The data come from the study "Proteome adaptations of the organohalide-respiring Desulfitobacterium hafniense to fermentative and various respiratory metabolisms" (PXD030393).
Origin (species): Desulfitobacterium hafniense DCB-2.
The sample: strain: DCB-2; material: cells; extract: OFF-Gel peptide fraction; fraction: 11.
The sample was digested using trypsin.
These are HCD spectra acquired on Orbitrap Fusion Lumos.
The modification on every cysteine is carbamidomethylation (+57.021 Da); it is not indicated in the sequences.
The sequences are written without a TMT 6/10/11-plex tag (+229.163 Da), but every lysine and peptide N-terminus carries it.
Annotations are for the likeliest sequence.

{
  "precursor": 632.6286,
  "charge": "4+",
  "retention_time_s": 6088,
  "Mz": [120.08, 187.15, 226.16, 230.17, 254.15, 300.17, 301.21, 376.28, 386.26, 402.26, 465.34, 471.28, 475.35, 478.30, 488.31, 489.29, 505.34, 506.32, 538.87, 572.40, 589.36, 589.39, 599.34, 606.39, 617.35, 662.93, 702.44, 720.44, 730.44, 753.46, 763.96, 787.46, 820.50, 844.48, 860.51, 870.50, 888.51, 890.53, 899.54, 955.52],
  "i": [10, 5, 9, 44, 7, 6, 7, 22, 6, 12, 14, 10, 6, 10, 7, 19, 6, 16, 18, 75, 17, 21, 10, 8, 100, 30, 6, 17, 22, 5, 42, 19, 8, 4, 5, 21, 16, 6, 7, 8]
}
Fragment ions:
- 376.28: y1
- 475.35: y2
- 572.40: y3
- 465.34: y4(2+)
- 538.87: y5(2+)
- 589.39: y6(2+)
- 662.93: y7(2+)
- 720.44: y8(2+)
- 763.96: y9(2+)
- 820.50: y10(2+)
- 899.54: y12(2+)
- 301.21: b1
- 402.26: b2
- 489.29: b3
- 617.35: b4
- 730.44: b5
- 787.46: b6
- 888.51: b7
- 890.53: y12-H2O(2+)
- 471.28: b3-H2O
- 599.34: b4-H2O
- 870.50: b7-H2O
- 589.36: a4
- 702.44: a5
- 860.51: a7
- 505.34: FK internal
- 606.39: TFK internal
- 753.46: FTFK internal
- 120.08: immonium F
- 230.17: cleaved tag
Likeliest peptide: ATSQIGTLSDFTFKPVK
Confidence: high, 99%
Mods: only the fixed ones
Elemental formula: C108[13C]12H194N23[15N]3O32
Theoretical neutral mass: 2526.4666 Da
Precursor error: +7.4 ppm
Cleavages seen: 16 of 16
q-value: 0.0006
Taxon: Desulfitobacterium hafniense
Measured neutral mass: 2526.485 Da
Specificity: one end was not made by the enzyme